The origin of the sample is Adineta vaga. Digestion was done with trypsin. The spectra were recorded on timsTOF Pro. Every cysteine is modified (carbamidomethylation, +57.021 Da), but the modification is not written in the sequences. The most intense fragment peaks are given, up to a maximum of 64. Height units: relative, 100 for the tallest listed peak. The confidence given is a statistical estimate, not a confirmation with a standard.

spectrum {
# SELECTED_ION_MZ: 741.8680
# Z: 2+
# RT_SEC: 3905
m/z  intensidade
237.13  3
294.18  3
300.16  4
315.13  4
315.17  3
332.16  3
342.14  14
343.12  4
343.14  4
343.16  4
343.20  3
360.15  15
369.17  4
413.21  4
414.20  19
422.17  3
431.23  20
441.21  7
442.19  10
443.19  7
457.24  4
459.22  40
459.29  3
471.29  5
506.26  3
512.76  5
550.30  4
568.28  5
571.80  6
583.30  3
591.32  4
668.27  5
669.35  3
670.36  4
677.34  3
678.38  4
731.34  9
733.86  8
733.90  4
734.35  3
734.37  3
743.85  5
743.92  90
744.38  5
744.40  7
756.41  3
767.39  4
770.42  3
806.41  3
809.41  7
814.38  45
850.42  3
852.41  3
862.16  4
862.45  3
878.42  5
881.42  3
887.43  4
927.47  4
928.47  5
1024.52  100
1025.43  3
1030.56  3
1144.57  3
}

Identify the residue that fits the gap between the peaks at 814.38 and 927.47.
The difference is 113.09, which corresponds to leucine or isoleucine (L/I), residue mass 113.08.

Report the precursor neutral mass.
1481.721 Da, obtained as 2 × (m/z − 1.00728).

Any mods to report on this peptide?
No, nothing to report.

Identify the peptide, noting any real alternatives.
ASSNVPLPEMYFK
Confidence: very strong, 99%
Competing matches: -

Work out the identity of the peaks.
294.18 is y2, 457.24 is y3, 814.38 is y6, 927.47 is y7, 1024.52 is y8, 512.76 is y8++, 360.15 is b4, 459.22 is b5, 669.35 is b7, 342.14 is b4-H2O, 343.12 is b4-NH3, 441.21 is b5-H2O, 442.19 is b5-NH3, 878.42 is b9-NH3, 332.16 is a4, 431.23 is a5, 568.28 is int(PLPEM), 668.27 is int(PEMYF)

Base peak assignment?
The ion observed at m/z 1024.52 is y8. It represents the last 8 residues (PLPEMYFK), charge 1+.

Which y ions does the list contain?
y2, y3, y6, y7 and y8.

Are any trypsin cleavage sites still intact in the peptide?
Zero.